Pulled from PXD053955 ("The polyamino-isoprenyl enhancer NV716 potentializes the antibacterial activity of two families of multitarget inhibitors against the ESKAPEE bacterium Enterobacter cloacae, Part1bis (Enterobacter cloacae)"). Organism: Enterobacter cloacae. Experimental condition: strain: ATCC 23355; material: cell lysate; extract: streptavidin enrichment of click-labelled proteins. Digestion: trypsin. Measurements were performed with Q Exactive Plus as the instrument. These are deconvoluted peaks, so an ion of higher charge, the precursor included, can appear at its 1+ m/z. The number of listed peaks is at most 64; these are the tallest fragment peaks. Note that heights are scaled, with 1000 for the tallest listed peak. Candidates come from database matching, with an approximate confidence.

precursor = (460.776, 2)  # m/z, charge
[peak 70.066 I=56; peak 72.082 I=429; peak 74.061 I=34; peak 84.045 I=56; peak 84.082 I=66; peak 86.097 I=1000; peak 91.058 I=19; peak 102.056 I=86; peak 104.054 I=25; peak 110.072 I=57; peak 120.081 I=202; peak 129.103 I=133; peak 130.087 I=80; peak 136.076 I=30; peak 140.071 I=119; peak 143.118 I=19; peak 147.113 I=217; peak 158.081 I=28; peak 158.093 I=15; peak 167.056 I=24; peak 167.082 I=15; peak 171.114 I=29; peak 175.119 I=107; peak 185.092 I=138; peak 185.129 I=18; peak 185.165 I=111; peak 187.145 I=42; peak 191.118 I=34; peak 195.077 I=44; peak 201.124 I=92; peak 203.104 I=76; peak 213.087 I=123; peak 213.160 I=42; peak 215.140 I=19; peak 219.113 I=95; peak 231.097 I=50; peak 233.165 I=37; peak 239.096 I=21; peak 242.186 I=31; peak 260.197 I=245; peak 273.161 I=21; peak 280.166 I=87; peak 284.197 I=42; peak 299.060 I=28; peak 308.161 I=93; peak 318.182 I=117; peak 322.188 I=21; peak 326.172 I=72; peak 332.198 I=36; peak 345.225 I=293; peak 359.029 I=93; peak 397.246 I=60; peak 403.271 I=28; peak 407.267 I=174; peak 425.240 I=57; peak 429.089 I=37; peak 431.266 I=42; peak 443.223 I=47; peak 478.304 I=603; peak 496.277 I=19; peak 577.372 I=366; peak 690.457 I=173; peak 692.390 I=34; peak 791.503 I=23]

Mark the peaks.
147.113 is y(1); 260.197 is y(2); 407.267 is y(3); 478.304 is y(4); 577.372 is y(5); 690.457 is y(6); 791.503 is y(7); 231.097 is b(2); 129.103 is y(1)-H2O; 130.087 is y(1)-NH3; 242.186 is y(2)-H2O; 213.087 is b(2)-H2O; 326.172 is b(3)-H2O; 425.240 is b(4)-H2O; 496.277 is b(5)-H2O; 102.056 is a(1); 203.104 is a(2); 143.118 is VA-CO internal; 171.114 is VA internal; 185.165 is LV-CO internal; 187.145 is TL-CO internal; 191.118 is AF-CO internal; 213.160 is LV internal; 215.140 is TL internal; 219.113 is AF internal; 284.197 is LVA internal; 318.182 is VAF internal; 332.198 is AFL internal; 431.266 is LVAF internal; 72.082 is imm V; 74.061 is imm T; 84.045 is imm E-H2O; 84.082 is imm K-NH3; 86.097 is imm L/I; 120.081 is imm F

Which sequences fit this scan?
ETLVAFLK (high, 99%)

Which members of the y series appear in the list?
y1, y2, y3, y4, y5, y6 and y7.

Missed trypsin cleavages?
Zero.

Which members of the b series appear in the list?
b2.